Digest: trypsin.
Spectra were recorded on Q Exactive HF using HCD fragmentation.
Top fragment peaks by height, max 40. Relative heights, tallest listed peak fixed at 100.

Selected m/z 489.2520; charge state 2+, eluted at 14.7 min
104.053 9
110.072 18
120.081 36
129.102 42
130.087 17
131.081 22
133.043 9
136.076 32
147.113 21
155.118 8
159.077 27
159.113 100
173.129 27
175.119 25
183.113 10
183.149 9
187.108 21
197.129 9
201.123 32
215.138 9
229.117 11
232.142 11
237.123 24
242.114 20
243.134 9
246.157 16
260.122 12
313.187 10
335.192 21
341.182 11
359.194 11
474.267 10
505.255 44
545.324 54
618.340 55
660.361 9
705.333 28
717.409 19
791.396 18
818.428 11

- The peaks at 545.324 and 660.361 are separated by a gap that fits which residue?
  The spacing of 115.037 matches aspartate (D), whose residue mass is 115.027.

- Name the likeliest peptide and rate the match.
  SVMDPITSK
Match confidence: 99%

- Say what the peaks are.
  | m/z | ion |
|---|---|
| 104.05 | Imm-M |
| 129.10 | y1-18 |
| 130.09 | y1-17 |
| 147.11 | y1 |
| 159.11 | a2 |
| 187.11 | b2 |
| 335.19 | y3 |
| 545.32 | y5 |
| 660.36 | y6 |
| 791.40 | y7 |

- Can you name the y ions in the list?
  y1, y3, y5, y6 and y7.